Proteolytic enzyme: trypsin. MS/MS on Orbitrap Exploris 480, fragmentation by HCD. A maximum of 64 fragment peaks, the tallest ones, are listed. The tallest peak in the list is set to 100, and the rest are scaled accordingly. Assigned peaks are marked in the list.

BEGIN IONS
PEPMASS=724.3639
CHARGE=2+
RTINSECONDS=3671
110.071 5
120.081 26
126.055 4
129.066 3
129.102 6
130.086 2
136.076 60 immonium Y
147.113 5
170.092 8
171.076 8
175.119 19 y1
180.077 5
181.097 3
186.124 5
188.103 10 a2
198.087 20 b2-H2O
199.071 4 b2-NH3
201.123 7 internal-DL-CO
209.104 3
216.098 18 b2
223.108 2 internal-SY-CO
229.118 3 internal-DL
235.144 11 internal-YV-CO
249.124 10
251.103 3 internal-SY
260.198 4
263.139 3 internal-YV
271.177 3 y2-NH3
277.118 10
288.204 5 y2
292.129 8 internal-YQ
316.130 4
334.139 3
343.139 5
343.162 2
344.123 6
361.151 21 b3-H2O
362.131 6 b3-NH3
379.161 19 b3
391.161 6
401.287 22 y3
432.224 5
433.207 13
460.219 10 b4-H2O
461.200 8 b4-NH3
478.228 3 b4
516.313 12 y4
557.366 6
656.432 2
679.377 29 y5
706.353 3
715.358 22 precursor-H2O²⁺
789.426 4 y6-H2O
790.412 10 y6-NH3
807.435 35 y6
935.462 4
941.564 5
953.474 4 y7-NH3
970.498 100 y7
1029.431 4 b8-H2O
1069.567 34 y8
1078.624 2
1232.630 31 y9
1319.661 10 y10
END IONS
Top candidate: QSYVYQYDLLR (99%)
Matched intensity: 76% | Cleavages seen: 10 of 10 | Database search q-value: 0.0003 | Order not shown by the fragments: none